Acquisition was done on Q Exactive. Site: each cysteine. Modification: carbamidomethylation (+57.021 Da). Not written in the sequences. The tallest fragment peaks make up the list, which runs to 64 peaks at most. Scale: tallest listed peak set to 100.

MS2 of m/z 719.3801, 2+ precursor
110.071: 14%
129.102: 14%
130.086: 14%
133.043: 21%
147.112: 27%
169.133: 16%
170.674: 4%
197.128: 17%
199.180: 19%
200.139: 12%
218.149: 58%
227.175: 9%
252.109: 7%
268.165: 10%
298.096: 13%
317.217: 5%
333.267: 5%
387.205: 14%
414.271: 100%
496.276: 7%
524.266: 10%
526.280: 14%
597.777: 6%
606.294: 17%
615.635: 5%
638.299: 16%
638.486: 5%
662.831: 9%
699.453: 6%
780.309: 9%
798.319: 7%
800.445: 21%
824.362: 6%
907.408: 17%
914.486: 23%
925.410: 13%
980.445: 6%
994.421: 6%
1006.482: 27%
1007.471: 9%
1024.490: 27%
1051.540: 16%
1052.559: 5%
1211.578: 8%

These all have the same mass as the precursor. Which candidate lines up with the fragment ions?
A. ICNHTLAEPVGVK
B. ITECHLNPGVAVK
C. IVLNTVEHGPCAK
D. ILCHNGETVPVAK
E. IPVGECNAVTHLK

D, namely ILCHNGETVPVAK. Series b and y, matched ions: 2 for A, 3 for B, 3 for C, 18 for D and 3 for E.

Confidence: near certain, 99%
Peaks accounted for:
ion	m/z
immonium H	110.071
y1-H2O	129.102
y1-NH3	130.086
immonium C(cam)	133.043
y1	147.112
int VP-CO	169.133
int VP	197.128
a2	199.180
y2-H2O	200.139
y2	218.149
b2	227.175
int HN	252.109
int PVA	268.165
int CH	298.096
y3	317.217
b3	387.205
y4	414.271
a4	496.276
b4	524.266
y10++	526.280
y11-NH3++	597.777
y11++	606.294
b5	638.299
y12++	662.831
y8	800.445
b7	824.362
b8-H2O	907.408
y9	914.486
b8	925.410
b9-H2O	1006.482
b9-NH3	1007.471
b9	1024.490
y10	1051.540
y10 13C	1052.559
y11	1211.578